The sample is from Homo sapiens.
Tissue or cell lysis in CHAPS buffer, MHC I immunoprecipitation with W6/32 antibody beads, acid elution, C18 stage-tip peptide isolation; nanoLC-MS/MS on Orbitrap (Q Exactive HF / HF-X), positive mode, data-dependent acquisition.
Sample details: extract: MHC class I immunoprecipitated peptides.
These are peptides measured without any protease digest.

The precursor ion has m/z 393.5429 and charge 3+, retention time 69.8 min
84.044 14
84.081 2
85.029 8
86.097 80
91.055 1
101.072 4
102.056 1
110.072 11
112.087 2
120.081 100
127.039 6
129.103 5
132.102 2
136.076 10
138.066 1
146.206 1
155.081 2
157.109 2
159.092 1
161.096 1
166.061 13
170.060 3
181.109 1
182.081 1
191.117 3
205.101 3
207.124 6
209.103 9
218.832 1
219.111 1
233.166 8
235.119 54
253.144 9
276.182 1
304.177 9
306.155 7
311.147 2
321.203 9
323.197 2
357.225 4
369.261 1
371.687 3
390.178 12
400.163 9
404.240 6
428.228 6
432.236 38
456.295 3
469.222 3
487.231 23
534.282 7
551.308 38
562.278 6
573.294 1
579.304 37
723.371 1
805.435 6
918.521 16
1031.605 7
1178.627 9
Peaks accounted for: 84.044 Q-NH3 immonium; 86.097 L/I immonium; 101.072 Q immonium; 110.072 H immonium; 112.087 R-NH3 immonium; 120.081 F immonium; 136.076 Y immonium; 181.109 int(HA-CO); 182.081 y_1; 207.124 int(PH-CO); 209.103 int(HA); 235.119 int(PH); 276.182 a_2; 304.177 b_2; 306.155 int(PHA); 390.178 y_3; 404.240 a_3; 432.236 b_3; 469.222 y_4-H2O; 487.231 y_4; 551.308 a_4; 562.278 b_4-NH3; 579.304 b_4
Matches:
* RFQFLPHAY - 0.99
Elemental formula: C58H79N15O12 | Share of listed intensity explained: 75% | Cleavages seen: 6 of 8 | Measured neutral mass: 1177.607 Da | Stretches of unproven order: R1-F2, H7-A8